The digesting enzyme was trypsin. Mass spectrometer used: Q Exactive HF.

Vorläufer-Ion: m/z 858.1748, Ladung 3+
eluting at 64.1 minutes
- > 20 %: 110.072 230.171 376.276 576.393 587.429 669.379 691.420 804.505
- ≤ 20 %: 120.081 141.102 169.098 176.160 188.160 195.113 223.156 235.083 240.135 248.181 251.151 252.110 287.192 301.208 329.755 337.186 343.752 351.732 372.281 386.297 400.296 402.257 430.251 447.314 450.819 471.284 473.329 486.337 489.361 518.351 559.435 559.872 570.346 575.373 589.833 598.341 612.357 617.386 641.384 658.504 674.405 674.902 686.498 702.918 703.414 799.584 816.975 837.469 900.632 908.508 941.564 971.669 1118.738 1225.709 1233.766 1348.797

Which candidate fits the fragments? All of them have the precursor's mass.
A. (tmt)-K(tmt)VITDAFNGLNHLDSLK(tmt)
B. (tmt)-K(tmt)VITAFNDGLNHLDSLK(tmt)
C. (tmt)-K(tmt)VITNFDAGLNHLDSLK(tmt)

B
Matched b and y ions by option: 19 for A, 21 for B and 17 for C.

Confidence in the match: high, 95%
Matched peaks:
- intact tag, 230.171
- y1, 376.276
- y4, 691.420
- Imm-H, 110.072
- y3, 576.393
- y5, 804.505
- b1, 587.429
- b2, 686.498
- b4^2+, 450.819
- b5^2+, 486.337
- b3, 799.584
- y2, 489.361
- b5, 971.669
- b4, 900.632
- b8^2+ isotope, 674.902
- b9^2+ isotope, 703.414
- y6, 941.564
- b8^2+, 674.405
- Imm-F, 120.081
- b9^2+, 702.918
- int NH, 252.110
- b2^2+, 343.752
- b6, 1118.738
- b6^2+, 559.872
- b3^2+, 400.296
- int HL, 251.151
- a2, 658.504
- int HL-CO, 223.156
- y9, 1225.709
- a1, 559.435
- y6^2+, 471.284